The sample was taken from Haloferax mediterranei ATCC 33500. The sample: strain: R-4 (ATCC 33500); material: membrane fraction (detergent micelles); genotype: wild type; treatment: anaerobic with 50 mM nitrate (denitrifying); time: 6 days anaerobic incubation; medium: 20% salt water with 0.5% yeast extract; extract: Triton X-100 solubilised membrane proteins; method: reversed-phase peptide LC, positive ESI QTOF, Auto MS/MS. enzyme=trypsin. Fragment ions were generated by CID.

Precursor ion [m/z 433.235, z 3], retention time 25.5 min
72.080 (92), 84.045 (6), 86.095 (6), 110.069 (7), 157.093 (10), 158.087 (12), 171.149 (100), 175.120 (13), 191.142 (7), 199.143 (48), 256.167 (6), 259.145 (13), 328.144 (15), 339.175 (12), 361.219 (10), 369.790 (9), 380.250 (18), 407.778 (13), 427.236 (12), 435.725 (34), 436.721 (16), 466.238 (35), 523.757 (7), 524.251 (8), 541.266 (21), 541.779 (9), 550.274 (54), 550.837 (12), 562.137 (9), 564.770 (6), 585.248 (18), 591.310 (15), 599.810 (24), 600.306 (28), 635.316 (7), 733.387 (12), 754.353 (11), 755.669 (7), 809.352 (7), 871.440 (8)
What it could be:
1. VVGTAHVSADSVR (0.99)
Modified residues: none; Molecular formula: C54H92N18O19; Explained intensity: 63%; Cleavages seen: 7 of 12; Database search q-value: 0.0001; Protein: Conjugal transfer protein TraB (traB, I3R512); Position in protein: 13-25; Observed mass: 1296.683 Da
Peak assignments:
mz,ion
175.120,y1
361.219,y3
733.387,y7
435.725,y8²⁺
550.274,y11²⁺
599.810,y12²⁺
199.143,b2
256.167,b3
541.266,y11-H2O²⁺
591.310,y12-NH3²⁺
171.149,a2
427.236,precursor-H2O³⁺
72.080,Imm-V
110.069,Imm-H
600.306,y12²⁺ iso1